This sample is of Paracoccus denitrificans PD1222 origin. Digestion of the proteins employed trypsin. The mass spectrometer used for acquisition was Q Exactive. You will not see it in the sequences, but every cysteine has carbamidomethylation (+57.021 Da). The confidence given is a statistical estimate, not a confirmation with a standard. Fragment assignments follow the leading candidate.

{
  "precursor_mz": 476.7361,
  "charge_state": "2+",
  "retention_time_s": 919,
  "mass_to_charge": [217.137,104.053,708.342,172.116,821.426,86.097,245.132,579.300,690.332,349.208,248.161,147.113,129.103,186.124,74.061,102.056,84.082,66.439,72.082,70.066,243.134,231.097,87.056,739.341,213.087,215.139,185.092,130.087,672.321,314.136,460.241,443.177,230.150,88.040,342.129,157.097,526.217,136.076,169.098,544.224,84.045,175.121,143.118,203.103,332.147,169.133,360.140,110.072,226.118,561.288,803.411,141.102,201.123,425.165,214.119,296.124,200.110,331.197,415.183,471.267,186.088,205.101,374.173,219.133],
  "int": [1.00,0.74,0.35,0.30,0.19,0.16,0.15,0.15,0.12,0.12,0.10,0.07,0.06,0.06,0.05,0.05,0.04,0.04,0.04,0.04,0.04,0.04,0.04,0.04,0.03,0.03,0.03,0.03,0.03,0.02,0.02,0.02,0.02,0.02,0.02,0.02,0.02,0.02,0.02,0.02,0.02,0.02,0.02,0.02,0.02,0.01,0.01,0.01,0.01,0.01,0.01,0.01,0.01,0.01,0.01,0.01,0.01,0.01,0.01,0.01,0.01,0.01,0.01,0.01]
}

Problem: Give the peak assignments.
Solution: 147.113 [y1] | 248.161 [y2] | 349.208 [y3] | 579.300 [y5] | 708.342 [y6] | 821.426 [y7] | 245.132 [b2] | 374.173 [b3] | 129.103 [y1-H2O] | 130.087 [y1-NH3] | 230.150 [y2-H2O] | 331.197 [y3-H2O] | 460.241 [y4-H2O] | 561.288 [y5-H2O] | 690.332 [y6-H2O] | 803.411 [y7-H2O] | 217.137 [a2] | 185.092 [internal TT-H2O] | 203.103 [internal TT] | 213.087 [internal ET-H2O] | 215.139 [internal LE-CO] | 231.097 [internal ET] | 243.134 [internal LE] | 314.136 [internal TET-H2O] | 332.147 [internal TET] | 342.129 [internal ETE-H2O] | 360.140 [internal ETE] | 74.061 [immonium T] | 84.045 [immonium E-H2O] | 84.082 [immonium K-NH3] | 86.097 [immonium L/I] | 102.056 [immonium E] | 104.053 [immonium M]

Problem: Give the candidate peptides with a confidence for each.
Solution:
1. MLETETTK: confident, 99%

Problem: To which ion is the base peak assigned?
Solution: It is a2 at m/z 217.137: the first 2 residues (ML), charge 1+, minus CO.